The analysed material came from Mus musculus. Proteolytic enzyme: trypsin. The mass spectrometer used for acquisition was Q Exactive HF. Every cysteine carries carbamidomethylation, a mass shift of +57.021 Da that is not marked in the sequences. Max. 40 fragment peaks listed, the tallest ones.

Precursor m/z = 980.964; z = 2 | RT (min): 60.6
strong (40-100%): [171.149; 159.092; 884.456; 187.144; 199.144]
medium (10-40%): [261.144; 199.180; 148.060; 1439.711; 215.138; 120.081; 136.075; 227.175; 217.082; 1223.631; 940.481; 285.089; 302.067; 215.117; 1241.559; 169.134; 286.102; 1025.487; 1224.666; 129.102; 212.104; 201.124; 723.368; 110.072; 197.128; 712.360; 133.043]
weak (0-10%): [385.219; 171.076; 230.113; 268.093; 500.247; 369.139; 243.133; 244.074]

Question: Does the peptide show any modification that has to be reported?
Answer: None.

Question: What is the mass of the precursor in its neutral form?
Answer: Computed: 1959.913 Da. Method: (m/z − 1.00728) × 2.

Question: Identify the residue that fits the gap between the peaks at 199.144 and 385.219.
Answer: A residue mass of 186.079, that of tryptophan (W), matches the observed gap of 186.075.

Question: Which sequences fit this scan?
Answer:
1) VVWDLDRPLETDCTLE | highly likely

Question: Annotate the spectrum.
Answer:
* 171.149 = a_2
* 159.092 = imm W
* 884.456 = b_7
* 187.144 = int(TL-CO)
* 199.144 = b_2
* 261.144 = y_2
* 148.060 = y_1
* 1439.711 = b_12
* 215.138 = int(TL)
* 217.082 = int(TD)
* 1223.631 = b_10
* 197.128 = int(TL-H2O)
* 133.043 = imm C(cam)
* 385.219 = b_3
* 500.247 = b_4
* 243.133 = y_2-H2O

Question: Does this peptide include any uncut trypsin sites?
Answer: There are none.